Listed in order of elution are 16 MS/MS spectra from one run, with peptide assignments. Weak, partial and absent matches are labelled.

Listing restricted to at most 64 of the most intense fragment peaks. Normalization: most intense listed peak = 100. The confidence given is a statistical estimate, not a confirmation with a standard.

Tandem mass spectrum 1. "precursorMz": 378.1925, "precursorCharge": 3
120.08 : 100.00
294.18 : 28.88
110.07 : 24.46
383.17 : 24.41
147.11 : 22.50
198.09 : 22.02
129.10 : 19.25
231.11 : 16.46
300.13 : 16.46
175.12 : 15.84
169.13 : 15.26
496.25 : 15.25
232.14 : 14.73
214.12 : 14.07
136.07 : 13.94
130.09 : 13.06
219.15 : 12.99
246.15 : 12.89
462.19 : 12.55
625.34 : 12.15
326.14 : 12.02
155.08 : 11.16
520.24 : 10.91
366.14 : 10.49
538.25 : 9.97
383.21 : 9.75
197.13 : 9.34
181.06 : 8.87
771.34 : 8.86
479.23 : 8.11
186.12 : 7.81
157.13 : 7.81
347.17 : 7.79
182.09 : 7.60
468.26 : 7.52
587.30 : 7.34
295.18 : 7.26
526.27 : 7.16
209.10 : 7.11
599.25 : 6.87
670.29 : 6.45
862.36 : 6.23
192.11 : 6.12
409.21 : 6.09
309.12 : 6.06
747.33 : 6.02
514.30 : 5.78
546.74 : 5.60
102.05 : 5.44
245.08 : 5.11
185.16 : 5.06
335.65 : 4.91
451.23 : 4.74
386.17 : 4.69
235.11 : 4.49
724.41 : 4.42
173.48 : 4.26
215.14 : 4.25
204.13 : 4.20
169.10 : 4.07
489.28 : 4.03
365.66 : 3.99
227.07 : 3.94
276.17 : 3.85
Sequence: FVITAHDDGR with an M+2 precursor 0.99
Modifications: none
Theoretical neutral mass: 1129.5516 Da
Precursor neutral mass: 1131.556 Da (M+2 peak)
Annotation: imm. H 110.07, imm. F 120.08, y1 175.12, a2 219.15, y2 232.14, y5++ 300.13, y6++ 335.65, y3 347.17, y7++ 386.17, y4 462.19, b5-H2O 514.30, y5 599.25, y6 670.29, y7 771.34

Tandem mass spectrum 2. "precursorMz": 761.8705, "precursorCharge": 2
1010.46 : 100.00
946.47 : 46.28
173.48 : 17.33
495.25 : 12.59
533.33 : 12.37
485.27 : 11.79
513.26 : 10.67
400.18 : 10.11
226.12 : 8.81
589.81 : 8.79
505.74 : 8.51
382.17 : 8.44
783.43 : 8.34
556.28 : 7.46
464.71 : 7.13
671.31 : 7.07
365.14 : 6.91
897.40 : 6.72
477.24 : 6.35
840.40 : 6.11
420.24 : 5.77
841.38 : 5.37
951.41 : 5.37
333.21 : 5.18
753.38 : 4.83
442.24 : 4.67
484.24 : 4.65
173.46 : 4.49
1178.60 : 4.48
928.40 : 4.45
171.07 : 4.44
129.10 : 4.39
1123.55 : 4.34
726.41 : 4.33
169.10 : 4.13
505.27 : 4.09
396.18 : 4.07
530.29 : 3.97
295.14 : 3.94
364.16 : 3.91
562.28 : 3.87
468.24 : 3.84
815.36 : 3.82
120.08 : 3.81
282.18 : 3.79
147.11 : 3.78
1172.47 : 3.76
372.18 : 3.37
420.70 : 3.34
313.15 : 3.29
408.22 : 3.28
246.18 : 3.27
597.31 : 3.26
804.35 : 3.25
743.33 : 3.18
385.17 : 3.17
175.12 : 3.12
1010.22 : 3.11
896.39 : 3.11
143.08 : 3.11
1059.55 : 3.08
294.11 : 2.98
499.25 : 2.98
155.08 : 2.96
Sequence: SSGPALP(ox)GPP(ox)GPM(ox)GPR 0.20; or SSGPALP(ox)GPP(ox)GPMGP(ox)R 0.05; or SSGPALP(ox)GPP(ox)GP(ox)MGPR 0.05
Precursor neutral mass: 1521.726 Da
Annotation for the leading candidate: y1 175.12, int. GPA 226.12, int. PAL 282.18, int. SGPA 313.15, a5 372.18, b5-H2O 382.17, b5 400.18, y8++ 420.70, a6 485.27, b6-H2O 495.25, y10++ 505.74, b6 513.26, y11++ 562.28, y8 840.40, y10-CH4SO 946.47, y10 1010.46, y11-CH4SO 1059.55, y11 1123.55

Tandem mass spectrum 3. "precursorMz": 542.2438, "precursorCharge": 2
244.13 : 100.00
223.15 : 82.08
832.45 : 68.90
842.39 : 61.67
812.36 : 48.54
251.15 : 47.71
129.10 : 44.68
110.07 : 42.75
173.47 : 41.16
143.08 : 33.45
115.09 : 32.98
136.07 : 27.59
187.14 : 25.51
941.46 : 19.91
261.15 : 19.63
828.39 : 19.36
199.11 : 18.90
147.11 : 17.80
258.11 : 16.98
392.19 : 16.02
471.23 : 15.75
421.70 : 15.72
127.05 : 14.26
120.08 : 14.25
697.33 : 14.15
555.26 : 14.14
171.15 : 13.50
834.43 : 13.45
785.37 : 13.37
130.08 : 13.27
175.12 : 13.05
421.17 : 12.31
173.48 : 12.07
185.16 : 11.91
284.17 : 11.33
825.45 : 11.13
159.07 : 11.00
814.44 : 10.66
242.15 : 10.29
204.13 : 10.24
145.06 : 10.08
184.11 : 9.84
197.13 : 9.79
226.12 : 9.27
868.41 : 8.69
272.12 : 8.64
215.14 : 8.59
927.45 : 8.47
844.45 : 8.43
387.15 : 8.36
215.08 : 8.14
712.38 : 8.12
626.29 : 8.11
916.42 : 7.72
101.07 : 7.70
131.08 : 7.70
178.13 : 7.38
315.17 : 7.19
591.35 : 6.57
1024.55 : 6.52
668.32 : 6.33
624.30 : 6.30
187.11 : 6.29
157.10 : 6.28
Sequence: (cam)-DVDAAYMNK 0.60; or D(cam)VDAAYMNK 0.10
Precursor neutral mass: 1082.473 Da
Annotation for the leading candidate: y1-H2O 129.10, y1-NH3 130.08, imm. Y 136.07, a1 145.06, y1 147.11, a2 244.13, int. DAA 258.11, y2 261.15, b2 272.12, b3 387.15, y3 392.19, int. DAAY 421.17, y4 555.26, y5 626.29, y6 697.33, y7 812.36

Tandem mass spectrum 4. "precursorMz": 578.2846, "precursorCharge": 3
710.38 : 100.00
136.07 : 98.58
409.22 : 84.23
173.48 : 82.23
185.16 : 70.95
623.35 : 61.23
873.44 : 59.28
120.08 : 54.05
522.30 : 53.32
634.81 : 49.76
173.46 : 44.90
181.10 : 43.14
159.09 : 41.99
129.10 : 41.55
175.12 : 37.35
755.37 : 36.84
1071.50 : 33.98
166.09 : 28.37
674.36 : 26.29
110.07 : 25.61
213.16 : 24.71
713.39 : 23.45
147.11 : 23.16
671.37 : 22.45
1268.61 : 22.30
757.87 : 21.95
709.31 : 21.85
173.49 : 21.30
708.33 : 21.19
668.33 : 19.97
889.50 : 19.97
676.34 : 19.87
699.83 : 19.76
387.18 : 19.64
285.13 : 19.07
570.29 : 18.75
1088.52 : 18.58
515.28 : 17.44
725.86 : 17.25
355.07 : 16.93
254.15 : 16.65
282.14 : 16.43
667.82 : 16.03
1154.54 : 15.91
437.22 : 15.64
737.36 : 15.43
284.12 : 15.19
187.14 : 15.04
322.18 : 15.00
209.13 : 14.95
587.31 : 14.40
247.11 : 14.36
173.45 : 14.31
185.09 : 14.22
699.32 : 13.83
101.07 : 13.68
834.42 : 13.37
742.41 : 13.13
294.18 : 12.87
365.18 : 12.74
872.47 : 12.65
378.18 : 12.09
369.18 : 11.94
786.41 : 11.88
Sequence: IVM(ox)PM(cam)QSYSTISFR 0.25; or (cam)-IVMPM(ox)QSYSTISFR 0.15; or (cam)-IVM(ox)PMQSYSTISFR 0.10; or (cam)-IVMP(ox)MQSYSTISFR 0.10
Precursor neutral mass: 1731.832 Da
Annotation for the leading candidate: imm. Q 101.07, imm. F 120.08, imm. Y 136.07, y1 175.12, a2 185.16, b2 213.16, int. VM(ox) 247.11, y2 322.18, y3 409.22, y4 522.30, y5 623.35, y6 710.38, y7 873.44, y9-NH3 1071.50, y9 1088.52

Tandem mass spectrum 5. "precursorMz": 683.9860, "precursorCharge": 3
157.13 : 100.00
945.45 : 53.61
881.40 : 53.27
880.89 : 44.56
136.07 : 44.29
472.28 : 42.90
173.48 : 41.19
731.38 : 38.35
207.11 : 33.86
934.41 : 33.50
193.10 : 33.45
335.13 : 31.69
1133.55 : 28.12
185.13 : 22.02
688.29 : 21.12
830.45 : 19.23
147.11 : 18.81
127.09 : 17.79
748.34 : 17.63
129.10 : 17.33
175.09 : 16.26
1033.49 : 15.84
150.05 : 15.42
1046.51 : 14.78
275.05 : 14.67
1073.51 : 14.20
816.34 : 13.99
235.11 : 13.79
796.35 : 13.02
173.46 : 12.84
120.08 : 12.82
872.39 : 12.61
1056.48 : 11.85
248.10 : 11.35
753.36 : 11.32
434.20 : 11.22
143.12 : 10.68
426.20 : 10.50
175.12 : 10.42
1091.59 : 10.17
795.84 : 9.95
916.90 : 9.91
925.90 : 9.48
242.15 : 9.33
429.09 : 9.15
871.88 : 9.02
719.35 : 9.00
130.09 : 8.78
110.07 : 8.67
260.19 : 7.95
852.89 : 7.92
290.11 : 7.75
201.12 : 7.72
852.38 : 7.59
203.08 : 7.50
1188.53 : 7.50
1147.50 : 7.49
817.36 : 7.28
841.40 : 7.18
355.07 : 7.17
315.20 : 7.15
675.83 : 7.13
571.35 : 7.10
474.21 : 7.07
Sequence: KKESGGSGVGGGGGGESEEDLR with an M+1 precursor 0.55
Precursor neutral mass: 2048.936 Da (M+1 peak)
Annotation: b2++ 129.10, y1 175.12, b8 731.38, y6 748.34, b9 830.45, b20-H2O++ 872.39, y8 934.41

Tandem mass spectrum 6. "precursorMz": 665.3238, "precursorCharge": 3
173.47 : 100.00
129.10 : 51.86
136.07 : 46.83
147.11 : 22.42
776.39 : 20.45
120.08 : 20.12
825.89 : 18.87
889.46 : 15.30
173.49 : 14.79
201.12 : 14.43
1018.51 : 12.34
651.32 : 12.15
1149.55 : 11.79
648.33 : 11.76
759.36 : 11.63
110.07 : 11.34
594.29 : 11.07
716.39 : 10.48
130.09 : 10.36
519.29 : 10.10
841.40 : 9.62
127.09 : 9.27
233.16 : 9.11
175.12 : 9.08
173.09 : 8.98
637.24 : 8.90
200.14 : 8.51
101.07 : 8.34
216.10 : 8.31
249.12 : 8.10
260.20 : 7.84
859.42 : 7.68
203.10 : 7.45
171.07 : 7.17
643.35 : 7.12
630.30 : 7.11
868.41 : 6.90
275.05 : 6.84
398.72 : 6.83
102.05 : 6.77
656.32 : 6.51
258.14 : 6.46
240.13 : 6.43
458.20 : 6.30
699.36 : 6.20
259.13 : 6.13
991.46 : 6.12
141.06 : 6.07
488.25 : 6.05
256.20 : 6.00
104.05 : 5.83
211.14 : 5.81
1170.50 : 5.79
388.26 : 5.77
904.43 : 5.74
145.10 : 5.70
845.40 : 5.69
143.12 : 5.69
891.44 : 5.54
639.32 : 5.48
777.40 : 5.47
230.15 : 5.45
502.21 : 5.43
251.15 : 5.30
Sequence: (carb)-ATKDEEKMEIQEMQLK 0.80
Precursor neutral mass: 1992.950 Da
Annotation: imm. Q 101.07, imm. E 102.05, imm. M 104.05, y1-H2O 129.10, y1-NH3 130.09, y1 147.11, b2 216.10, y2 260.20, y3 388.26, int. KDEE 502.21, y4 519.29, y10++ 639.32, y5 648.33, y6-NH3 759.36, y6 776.39, y13++ 825.89, b7 845.40, y7 889.46, y8 1018.51, y9 1149.55

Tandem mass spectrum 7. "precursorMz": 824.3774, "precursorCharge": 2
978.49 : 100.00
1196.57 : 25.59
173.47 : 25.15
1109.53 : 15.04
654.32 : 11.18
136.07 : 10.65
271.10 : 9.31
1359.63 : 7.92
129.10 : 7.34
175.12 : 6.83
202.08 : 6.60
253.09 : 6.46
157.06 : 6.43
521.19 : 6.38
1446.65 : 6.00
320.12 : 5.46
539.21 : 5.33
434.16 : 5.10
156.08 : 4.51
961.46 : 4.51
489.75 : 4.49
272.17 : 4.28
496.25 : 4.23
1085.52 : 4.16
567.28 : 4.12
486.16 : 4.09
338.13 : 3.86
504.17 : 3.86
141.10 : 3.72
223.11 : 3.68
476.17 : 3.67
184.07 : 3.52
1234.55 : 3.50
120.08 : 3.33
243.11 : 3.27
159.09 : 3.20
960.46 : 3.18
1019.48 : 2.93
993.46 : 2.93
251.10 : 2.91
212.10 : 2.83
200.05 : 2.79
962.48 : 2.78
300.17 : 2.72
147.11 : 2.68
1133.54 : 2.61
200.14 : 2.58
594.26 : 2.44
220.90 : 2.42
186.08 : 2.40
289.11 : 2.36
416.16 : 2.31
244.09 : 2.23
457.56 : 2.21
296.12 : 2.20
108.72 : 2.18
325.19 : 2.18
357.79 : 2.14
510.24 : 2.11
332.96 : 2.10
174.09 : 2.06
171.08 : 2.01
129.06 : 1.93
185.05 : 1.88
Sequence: (cam)-GSSYSMPNLSAGYTR 0.70
Precursor neutral mass: 1646.740 Da
Annotation: int. AG 129.06, imm. Y 136.07, a2 174.09, y1 175.12, b2-H2O 184.07, b2 202.08, int. PN 212.10, int. SY-CO 223.11, int. SY 251.10, b3-H2O 271.10, b3 289.11, int. SSY-H2O 320.12, int. PNL 325.19, int. SSY 338.13, b4-H2O 434.16, y9++ 489.75, y4 496.25, b5-H2O 521.19, b5 539.21, y5 567.28, y6 654.32, y9-NH3 961.46, y9 978.49, y10 1109.53, y11 1196.57, y12 1359.63, y13 1446.65

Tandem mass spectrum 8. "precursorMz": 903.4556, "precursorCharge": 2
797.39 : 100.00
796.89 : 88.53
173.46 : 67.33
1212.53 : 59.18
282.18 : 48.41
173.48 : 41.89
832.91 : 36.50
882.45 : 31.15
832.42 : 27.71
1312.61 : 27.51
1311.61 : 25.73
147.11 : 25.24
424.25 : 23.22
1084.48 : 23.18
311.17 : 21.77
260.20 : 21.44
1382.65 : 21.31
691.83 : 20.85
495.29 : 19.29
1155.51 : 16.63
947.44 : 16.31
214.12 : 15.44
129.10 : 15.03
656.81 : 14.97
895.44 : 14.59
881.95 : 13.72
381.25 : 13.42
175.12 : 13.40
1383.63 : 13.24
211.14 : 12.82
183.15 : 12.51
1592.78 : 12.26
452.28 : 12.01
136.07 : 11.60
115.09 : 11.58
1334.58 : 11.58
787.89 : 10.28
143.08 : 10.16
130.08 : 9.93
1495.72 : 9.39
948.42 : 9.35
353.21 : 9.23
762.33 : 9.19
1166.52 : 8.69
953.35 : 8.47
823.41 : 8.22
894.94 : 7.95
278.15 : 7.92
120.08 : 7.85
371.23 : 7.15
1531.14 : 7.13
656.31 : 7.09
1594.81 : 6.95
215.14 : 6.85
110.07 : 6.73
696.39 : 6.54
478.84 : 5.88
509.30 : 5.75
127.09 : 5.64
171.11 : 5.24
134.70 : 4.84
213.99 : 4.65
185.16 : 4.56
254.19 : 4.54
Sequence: (carb)-VAPLAVGAHNADEEELK 0.85
Modifications: carbamylation on the N-terminus
Theoretical neutral mass: 1804.8955 Da
Precursor neutral mass: 1804.897 Da
Annotation: imm. H 110.07, a1 115.09, y1-H2O 129.10, y1-NH3 130.08, b1 143.08, y1 147.11, int. AV 171.11, int. PL-CO 183.15, int. PL 211.14, b2 214.12, y2 260.20, int. APL 282.18, b3 311.17, int. APLA 353.21, y3-H2O 371.23, int. PLAV 381.25, b4 424.25, b5 495.29, y12++ 656.31, y13++ 691.83, y15-H2O++ 787.89, y15++ 796.89, y15++ 13C 797.39, y16-H2O++ 823.41, y16++ 832.42, y16++ 13C 832.91, p-NH3++ 894.94, p-NH3++ 13C 895.44, y8 947.44, y9 1084.48, y10 1155.51, y11 1212.53, y12 1311.61, y12 13C 1312.61, y13 1382.65, y14 1495.72, y15 1592.78

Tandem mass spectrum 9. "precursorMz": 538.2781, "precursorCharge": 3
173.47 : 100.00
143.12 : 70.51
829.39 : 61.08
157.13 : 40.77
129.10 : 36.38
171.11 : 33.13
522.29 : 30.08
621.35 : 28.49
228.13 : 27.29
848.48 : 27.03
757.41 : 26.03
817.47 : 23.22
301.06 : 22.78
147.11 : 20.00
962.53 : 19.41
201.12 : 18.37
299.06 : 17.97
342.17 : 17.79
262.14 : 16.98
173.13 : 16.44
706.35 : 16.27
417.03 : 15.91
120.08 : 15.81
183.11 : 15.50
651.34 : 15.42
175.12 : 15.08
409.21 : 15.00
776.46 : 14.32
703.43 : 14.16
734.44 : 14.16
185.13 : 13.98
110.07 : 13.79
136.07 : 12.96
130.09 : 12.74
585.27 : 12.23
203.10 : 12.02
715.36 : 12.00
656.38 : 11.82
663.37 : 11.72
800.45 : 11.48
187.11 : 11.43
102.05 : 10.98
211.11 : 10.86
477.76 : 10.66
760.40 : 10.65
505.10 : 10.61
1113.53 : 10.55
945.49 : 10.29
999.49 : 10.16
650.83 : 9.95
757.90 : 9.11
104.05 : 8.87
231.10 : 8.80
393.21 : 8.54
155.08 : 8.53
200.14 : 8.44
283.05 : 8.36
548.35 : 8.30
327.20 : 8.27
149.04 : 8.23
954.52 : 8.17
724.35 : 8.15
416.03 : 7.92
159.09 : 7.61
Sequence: AVVTENGLPFHWDK 0.99
Modifications: none
Theoretical neutral mass: 1611.8045 Da
Precursor neutral mass: 1611.812 Da
Annotation: imm. E 102.05, imm. H 110.07, imm. F 120.08, y1-H2O 129.10, y1-NH3 130.09, a2 143.12, y1 147.11, imm. W 159.09, b2 171.11, y2 262.14, y4 585.27, y6 829.39, y8 999.49, y9 1113.53

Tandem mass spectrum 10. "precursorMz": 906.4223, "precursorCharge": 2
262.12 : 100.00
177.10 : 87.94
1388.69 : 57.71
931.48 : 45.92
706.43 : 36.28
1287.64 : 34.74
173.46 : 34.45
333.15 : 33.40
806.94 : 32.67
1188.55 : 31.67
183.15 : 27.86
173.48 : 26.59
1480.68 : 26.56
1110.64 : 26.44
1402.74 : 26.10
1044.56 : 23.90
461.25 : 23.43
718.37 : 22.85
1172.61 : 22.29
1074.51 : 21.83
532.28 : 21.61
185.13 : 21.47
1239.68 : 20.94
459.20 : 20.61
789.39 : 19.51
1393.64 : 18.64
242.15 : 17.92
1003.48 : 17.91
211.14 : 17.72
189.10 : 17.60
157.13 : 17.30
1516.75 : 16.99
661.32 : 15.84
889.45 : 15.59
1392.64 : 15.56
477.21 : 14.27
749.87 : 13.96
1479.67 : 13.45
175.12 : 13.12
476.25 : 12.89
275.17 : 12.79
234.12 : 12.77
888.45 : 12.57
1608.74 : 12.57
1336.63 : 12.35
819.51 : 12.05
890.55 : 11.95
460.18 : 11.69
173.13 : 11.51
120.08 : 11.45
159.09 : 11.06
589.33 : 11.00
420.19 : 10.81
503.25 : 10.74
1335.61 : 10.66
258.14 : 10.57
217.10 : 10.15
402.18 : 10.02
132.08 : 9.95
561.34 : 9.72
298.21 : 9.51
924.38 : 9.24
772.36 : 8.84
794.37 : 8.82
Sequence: (cam)-FGASGFNADVQEAWQK 0.70
Precursor neutral mass: 1810.830 Da
Annotation: imm. F 120.08, imm. W 159.09, a1 177.10, a2 234.12, y2-NH3 258.14, b2 262.12, y2 275.17, b3 333.15, b4-H2O 402.18, b4 420.19, b5-H2O 459.20, y3 461.25, b5 477.21, y4 532.28, y5 661.32, y6-NH3 772.36, y6 789.39, y7 888.45, b9 924.38, y8 1003.48, y9 1074.51, y10 1188.55, y11 1335.61, y12 1392.64, y12 13C 1393.64, y13 1479.67

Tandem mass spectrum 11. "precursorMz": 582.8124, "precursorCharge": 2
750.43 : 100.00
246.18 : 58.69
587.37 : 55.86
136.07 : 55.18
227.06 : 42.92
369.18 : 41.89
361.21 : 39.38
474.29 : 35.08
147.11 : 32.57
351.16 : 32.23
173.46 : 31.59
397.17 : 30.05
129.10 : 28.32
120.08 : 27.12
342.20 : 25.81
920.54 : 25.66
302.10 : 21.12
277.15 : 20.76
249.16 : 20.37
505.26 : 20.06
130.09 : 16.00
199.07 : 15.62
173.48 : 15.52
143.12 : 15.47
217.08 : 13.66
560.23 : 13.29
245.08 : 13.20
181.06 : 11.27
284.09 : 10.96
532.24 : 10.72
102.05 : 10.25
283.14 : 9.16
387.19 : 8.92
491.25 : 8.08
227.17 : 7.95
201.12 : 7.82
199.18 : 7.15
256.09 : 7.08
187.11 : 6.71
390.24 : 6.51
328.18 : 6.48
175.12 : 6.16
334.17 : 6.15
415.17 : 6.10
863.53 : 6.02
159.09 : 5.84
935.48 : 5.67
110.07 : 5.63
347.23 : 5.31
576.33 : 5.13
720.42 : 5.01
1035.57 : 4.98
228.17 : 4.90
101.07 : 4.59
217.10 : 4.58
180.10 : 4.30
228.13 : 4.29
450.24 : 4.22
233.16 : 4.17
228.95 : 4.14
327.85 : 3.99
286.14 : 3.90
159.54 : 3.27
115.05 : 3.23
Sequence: EN(deam)GLYLIDVK 0.99
Modifications: deamidation on N2
Theoretical neutral mass: 1163.6074 Da
Precursor neutral mass: 1163.610 Da
Annotation: a1 102.05, y1-H2O 129.10, y1-NH3 130.09, imm. Y 136.07, y1 147.11, int. LI-CO 199.18, a2 217.08, b2-H2O 227.06, int. LI 227.17, y2-H2O 228.17, b2 245.08, y2 246.18, int. LY-CO 249.16, int. LY 277.15, b3-H2O 284.09, int. N(deam)GL 286.14, b3 302.10, int. IDV 328.18, int. GLY 334.17, int. LID 342.20, y3 361.21, int. LYL 390.24, b4-H2O 397.17, y4 474.29, int. YLID 505.26, b5-H2O 560.23, y5 587.37, y6 750.43, y8 920.54, y9 1035.57

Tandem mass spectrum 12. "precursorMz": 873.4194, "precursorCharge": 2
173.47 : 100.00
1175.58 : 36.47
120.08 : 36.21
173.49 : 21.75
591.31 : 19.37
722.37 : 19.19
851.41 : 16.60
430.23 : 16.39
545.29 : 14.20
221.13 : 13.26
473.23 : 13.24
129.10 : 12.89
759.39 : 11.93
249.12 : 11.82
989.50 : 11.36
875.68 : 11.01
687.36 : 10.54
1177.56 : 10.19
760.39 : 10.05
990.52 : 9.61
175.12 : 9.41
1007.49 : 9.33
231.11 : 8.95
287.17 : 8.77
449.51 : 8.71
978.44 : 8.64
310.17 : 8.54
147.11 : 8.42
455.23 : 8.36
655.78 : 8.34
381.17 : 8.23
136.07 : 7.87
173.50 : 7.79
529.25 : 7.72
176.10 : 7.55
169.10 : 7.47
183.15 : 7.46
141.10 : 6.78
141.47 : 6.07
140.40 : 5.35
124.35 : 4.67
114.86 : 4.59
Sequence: FTFSSPAGVEPSLDYK with an M+1 precursor 0.85
Modifications: none
Theoretical neutral mass: 1743.8356 Da
Precursor neutral mass: 1744.824 Da (M+1 peak)
Annotation: imm. F 120.08, y1-H2O 129.10, imm. Y 136.07, y1 147.11, a2 221.13, b2-H2O 231.11, b2 249.12, y2 310.17, y6 722.37, y7 851.41, y9-H2O 989.50, y9 1007.49, y11 1175.58

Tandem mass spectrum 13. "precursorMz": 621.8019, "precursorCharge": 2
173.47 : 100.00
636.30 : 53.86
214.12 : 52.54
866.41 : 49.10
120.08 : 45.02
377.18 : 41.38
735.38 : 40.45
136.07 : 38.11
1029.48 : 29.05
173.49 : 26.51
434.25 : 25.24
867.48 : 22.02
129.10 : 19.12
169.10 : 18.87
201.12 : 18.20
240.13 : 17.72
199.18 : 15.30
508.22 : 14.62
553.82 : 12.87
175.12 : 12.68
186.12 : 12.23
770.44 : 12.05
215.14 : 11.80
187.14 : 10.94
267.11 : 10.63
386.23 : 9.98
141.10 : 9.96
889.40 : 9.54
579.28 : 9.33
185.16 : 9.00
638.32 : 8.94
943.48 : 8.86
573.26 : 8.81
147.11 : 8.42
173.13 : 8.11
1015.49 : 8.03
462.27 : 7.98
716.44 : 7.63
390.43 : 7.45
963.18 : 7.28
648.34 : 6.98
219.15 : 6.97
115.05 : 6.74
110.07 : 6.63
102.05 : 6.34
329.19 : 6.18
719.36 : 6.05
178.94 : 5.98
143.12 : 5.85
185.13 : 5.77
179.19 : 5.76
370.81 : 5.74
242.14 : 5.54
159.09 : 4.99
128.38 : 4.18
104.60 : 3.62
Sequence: (carb)-AVYMVGSYGPR 0.90
Modifications: carbamylation on the N-terminus
Theoretical neutral mass: 1241.5863 Da
Taxon: Labeo rohita
Precursor neutral mass: 1241.589 Da
Annotation: b1 115.05, imm. Y 136.07, y1 175.12, a2 186.12, b2 214.12, y3 329.19, b3 377.18, b4 508.22, y5 579.28, y6 636.30, y7 735.38, y8 866.41, y9 1029.48

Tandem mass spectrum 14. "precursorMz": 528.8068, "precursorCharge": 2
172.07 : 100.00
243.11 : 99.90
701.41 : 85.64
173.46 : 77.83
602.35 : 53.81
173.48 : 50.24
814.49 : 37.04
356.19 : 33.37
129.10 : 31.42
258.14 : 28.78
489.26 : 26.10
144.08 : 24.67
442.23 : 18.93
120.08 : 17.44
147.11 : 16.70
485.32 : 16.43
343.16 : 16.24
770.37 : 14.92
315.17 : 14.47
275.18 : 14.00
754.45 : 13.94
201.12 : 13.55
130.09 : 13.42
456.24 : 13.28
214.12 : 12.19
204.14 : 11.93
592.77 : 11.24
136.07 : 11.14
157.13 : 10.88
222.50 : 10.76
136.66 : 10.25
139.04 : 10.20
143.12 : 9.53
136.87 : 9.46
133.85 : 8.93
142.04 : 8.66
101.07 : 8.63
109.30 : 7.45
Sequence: (carb)-GAALVIDNIK 0.85
Modifications: carbamylation on the N-terminus
Theoretical neutral mass: 1055.5975 Da
Precursor neutral mass: 1055.599 Da
Annotation: y1-H2O 129.10, y1-NH3 130.09, a2 144.08, y1 147.11, b2 172.07, b3 243.11, int. IDN 343.16, b4 356.19, int. VIDN 442.23, int. IDNI 456.24, y4 489.26, y5 602.35, y6 701.41, y7 814.49

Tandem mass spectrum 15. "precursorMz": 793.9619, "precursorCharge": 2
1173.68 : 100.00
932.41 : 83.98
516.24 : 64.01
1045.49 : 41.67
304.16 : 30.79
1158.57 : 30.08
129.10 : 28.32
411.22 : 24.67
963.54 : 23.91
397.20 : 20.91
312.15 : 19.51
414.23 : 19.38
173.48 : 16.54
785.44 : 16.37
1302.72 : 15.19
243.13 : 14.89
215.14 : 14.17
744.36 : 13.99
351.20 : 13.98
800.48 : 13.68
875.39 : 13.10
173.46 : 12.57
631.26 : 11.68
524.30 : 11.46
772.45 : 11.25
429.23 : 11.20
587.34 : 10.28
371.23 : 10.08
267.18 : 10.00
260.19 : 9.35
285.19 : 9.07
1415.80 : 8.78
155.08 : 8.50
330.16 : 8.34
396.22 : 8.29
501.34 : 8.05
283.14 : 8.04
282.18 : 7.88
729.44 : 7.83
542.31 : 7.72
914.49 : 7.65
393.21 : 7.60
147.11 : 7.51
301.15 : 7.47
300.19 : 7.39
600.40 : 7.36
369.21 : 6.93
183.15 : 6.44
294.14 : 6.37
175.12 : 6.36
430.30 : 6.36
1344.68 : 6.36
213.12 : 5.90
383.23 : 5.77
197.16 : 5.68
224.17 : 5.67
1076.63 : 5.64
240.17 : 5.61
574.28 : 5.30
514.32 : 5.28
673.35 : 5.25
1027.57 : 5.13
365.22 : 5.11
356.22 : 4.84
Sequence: (carb)-KLEPIYAEVAGLLK 0.85
Modifications: carbamylation on the N-terminus
Theoretical neutral mass: 1585.9079 Da
Taxon: Labeo rohita
Precursor neutral mass: 1585.909 Da
Annotation: y1-H2O 129.10, y1 147.11, y2 260.19, b2-H2O 267.18, b2 285.19, y7-H2O++ 356.22, b3-H2O 396.22, b3-NH3 397.20, b3 414.23, y4 430.30, y5 501.34, int. PIYAE 574.28, y11++ 587.34, y6 600.40, int. PIYAEV 673.35, y7 729.44, p-NH3++ 785.44, y8 800.48, y9 963.54, y10 1076.63, y11 1173.68, y12 1302.72, y13 1415.80

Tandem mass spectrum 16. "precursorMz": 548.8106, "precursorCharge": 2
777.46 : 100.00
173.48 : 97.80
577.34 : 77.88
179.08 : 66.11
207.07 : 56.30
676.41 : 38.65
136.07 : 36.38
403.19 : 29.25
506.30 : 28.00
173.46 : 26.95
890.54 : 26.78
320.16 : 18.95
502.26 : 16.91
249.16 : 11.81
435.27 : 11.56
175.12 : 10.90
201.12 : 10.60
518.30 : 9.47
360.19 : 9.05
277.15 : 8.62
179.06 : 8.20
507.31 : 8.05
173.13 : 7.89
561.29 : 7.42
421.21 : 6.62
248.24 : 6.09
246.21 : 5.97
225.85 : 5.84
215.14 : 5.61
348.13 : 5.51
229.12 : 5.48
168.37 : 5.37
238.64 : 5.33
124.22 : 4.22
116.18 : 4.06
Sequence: (carb)-YLTVAAIFR 0.90
Modifications: carbamylation on the N-terminus
Theoretical neutral mass: 1095.6077 Da
Precursor neutral mass: 1095.607 Da
Annotation: imm. Y 136.07, int. TV-CO 173.13, y1 175.12, a1 179.08, int. TV 201.12, b1 207.07, int. LT 215.14, b2 320.16, b3-H2O 403.19, y3 435.27, b4-H2O 502.26, y4 506.30, y5 577.34, y6 676.41, y7 777.46, y8 890.54

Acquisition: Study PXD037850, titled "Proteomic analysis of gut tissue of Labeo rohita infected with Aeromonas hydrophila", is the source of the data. The sample was obtained from Labeo rohita. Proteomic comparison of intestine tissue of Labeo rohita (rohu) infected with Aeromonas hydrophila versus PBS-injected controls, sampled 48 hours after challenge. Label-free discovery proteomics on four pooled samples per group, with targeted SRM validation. SDS lysis, FASP trypsin digestion, C18 tip cleanup; 1 ug peptides on Easy-nLC 1200 with Orbitrap Fusion, 120 min gradient, DDA, label-free quantification. Recorded for this sample: material: intestine tissue; treatment: vehicle (PBS injection); time: 48 hours post infection. Digest: trypsin. The peptide ions were fragmented by HCD; the mass spectrometer was Orbitrap Fusion.